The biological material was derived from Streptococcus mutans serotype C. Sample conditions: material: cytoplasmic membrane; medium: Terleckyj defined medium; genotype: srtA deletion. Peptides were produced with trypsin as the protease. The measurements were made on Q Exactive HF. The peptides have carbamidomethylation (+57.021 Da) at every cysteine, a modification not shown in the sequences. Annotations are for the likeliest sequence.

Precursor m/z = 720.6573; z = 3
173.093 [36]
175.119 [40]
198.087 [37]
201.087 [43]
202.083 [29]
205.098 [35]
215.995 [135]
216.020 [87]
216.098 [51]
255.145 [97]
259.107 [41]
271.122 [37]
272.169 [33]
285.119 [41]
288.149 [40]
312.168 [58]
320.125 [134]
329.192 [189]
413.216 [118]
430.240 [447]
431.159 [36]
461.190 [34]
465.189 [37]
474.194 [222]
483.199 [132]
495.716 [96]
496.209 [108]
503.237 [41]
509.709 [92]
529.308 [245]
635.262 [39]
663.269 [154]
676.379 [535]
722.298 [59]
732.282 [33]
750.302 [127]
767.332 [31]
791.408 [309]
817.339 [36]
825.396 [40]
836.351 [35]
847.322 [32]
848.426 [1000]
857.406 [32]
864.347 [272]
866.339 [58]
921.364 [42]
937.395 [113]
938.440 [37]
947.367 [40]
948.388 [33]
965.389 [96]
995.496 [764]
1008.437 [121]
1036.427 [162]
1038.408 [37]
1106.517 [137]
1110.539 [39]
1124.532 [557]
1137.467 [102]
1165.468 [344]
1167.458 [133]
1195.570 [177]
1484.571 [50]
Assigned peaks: 175.119: y(1) | 272.169: y(2) | 329.192: y(3) | 430.240: y(4) | 529.308: y(5) | 676.379: y(6) | 791.408: y(7) | 848.426: y(8) | 995.496: y(9) | 1124.532: y(10) | 1195.570: y(11) | 288.149: b(2) | 503.237: b(4) | 663.269: b(5) | 750.302: b(6) | 864.347: b(7) | 965.389: b(8) | 483.199: b(8)(2+) | 1036.427: b(9) | 1165.468: b(10) | 1484.571: b(13) | 255.145: y(2)-NH3 | 312.168: y(3)-NH3 | 413.216: y(4)-NH3 | 1106.517: y(10)-H2O | 271.122: b(2)-NH3 | 732.282: b(6)-H2O | 847.322: b(7)-NH3 | 947.367: b(8)-H2O | 474.194: b(8)-H2O(2+) | 509.709: b(9)-H2O(2+) | 836.351: a(7) | 937.395: a(8) | 1008.437: a(9) | 173.093: internal-TA | 198.087: internal-QS-H2O | 201.087: internal-AE | 202.083: internal-SN | 205.098: internal-FG | 216.098: internal-QS | 320.125: internal-FGD
Peptide: MRQSCSNTAEFGDFVTGPR
ID confidence: 0.99
Precursor error: -1.1 ppm
Backbone bonds with an ion: 16 of 18
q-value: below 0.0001
Source protein: Ketol-acid reductoisomerase (NADP(+)) (ilvC, Q8DW43)
Protein positions: 247-265
Species: Streptococcus mutans
Precursor neutral mass: 2158.950 Da
Order not shown by the fragments: M1-R2, Q3-S4